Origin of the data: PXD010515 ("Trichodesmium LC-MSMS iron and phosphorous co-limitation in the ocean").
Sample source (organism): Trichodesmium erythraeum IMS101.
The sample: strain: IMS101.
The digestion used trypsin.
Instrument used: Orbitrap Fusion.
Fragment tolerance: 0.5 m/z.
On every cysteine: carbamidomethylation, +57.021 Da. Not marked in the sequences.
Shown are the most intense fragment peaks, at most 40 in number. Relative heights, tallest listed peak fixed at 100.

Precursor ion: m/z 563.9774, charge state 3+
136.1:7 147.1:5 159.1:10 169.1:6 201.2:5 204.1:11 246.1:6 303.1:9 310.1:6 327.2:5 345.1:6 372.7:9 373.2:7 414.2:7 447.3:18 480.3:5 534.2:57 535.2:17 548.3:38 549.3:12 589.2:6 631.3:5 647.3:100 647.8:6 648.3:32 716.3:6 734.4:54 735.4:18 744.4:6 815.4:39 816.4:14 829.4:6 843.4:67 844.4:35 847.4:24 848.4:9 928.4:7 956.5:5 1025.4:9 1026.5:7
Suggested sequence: DRFDIPVISVTGSVGK (confidence 99%)
Intensity explained: 77%
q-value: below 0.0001
Protein's organism: Trichodesmium erythraeum
Order taken from the database: D1-D4, I5-P6, S9-V10, G12-S13
Peaks accounted for: y(1) at 147.1, y(2) at 204.1, y(3) at 303.1, b(6)++ at 372.7, y(5) at 447.3, b(4) at 534.2, b(4) iso1 at 535.2, y(6) at 548.3, y(6) iso1 at 549.3, b(5) or y(7) at 647.3, y(8) at 734.4, y(8) iso1 at 735.4, b(6) at 744.4, a(7) at 815.4, y(9)-H2O at 829.4, b(7) at 843.4, b(7) iso1 at 844.4, y(9) at 847.4, y(9) iso1 at 848.4, b(8) at 956.5